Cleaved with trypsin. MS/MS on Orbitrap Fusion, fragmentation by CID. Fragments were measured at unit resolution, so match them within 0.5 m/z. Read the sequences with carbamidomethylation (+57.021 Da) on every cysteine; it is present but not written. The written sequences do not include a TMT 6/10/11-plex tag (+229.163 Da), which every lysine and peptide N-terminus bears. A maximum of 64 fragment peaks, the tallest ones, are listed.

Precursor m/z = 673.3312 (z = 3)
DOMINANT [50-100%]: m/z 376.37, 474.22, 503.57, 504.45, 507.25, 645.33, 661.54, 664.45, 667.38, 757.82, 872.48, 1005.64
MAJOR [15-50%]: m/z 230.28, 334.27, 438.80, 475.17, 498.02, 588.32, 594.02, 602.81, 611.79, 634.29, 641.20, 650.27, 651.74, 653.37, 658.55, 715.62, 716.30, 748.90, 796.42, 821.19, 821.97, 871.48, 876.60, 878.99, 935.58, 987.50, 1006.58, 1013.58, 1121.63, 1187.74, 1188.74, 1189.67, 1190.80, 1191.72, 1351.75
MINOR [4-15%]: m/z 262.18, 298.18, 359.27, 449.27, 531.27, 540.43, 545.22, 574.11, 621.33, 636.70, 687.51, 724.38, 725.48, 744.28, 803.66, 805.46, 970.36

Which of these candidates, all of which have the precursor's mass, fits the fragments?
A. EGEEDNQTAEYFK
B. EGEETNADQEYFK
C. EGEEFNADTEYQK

C = EGEEFNADTEYQK. Matched b and y ions by option: 5 for A, 4 for B and 14 for C.

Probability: 99%
Explained peaks:
* 376.37 = y1
* 504.45 = y2
* 507.25 = y6(2+)
* 757.82 = b11(2+)
* 602.81 = b9-18(2+)
* 611.79 = b9(2+)
* 1351.75 = b10
* 334.27 = y3(2+)
* 1121.63 = b8
* 748.90 = b11-18(2+)
* 498.02 = y6-18(2+)
* 796.42 = y4
* 935.58 = b6
* 359.27 = b1